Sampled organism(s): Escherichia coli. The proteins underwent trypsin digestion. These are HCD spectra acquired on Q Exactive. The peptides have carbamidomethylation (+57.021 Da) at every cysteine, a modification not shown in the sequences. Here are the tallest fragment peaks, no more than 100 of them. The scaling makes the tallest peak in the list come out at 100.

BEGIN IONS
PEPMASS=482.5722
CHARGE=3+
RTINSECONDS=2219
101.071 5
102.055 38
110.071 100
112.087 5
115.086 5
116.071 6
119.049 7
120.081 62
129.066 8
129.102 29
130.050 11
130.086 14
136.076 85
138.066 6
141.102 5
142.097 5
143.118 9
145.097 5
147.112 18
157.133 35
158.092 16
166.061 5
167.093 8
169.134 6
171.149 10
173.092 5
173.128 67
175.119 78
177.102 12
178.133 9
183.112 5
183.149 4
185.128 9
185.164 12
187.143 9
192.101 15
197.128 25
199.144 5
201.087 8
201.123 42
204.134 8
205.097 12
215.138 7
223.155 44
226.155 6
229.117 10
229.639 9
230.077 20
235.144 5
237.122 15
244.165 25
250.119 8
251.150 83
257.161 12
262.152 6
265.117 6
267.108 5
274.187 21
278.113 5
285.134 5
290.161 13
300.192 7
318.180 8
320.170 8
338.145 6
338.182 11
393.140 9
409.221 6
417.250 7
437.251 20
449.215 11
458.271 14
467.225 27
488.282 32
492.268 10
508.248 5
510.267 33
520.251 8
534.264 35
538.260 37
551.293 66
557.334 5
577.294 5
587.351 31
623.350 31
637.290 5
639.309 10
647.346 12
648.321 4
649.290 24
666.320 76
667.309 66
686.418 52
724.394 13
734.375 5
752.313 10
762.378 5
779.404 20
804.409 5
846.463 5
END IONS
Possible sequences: {"HLSEAEIDNYVR": 0.99}
PTMs: none
Share of listed intensity explained: 60%
Bond coverage: 10 of 11
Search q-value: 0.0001
Source protein: 7-methyl-GTP pyrophosphatase (yceF, P58626)
Species: Escherichia coli
Stretches of unproven order: H1-L2
Labelled peaks: 175.119 is y1; 274.187 is y2; 437.251 is y3; 551.293 is y4; 666.320 is y5; 779.404 is y6; 251.150 is b2; 338.182 is b3; 467.225 is b4; 538.260 is b5; 667.309 is b6; 158.092 is y1-17; 257.161 is y2-17; 534.264 is y4-17; 320.170 is b3-18; 449.215 is b4-18; 520.251 is b5-18; 649.290 is b6-18; 762.378 is b7-18; 223.155 is a2; 510.267 is a5; 639.309 is a6; 173.092 is int EA-28; 173.128 is int LS-28; 183.112 is int LS-18; 201.087 is int EA; 201.123 is int LS; 229.117 is int ID; 230.077 is int DN; 250.119 is int NY-28; 278.113 is int NY; 393.140 is int DNY; 102.055 is imm(E); 110.071 is imm(H); 112.087 is imm(R-17); 136.076 is imm(Y)